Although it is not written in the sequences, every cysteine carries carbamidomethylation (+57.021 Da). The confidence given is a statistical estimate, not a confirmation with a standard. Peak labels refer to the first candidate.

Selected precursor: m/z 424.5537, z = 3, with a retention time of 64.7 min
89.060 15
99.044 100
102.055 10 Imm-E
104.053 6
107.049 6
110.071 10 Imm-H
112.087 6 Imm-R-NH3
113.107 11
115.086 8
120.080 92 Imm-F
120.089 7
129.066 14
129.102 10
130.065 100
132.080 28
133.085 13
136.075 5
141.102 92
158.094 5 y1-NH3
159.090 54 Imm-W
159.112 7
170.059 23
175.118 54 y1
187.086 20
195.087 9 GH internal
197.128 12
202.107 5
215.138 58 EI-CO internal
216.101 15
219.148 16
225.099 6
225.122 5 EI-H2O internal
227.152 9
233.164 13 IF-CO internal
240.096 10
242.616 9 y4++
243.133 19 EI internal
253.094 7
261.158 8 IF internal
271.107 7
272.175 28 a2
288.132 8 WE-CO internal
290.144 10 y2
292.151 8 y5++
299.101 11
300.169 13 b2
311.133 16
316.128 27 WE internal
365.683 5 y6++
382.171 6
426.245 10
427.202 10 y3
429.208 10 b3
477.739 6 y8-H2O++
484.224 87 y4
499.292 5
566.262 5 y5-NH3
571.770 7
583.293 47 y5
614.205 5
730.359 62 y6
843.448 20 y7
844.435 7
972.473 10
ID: LWEIFVGHDR (very strong, 98%)
Theoretical neutral mass: 1270.6459 Da; Precursor mass error: -5.2 ppm; Share of listed intensity explained: 53%; Cleavages seen: 8 of 9; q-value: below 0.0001; Source protein: Glycine dehydrogenase (decarboxylating) (gcvP, A0A0K2G6R6); Taxon: Nitrospira moscoviensis; Measured neutral mass: 1270.639 Da

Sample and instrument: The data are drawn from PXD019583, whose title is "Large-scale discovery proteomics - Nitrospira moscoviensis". organism=Nitrospira moscoviensis. The protease here was trypsin. MS instrument: Q Exactive.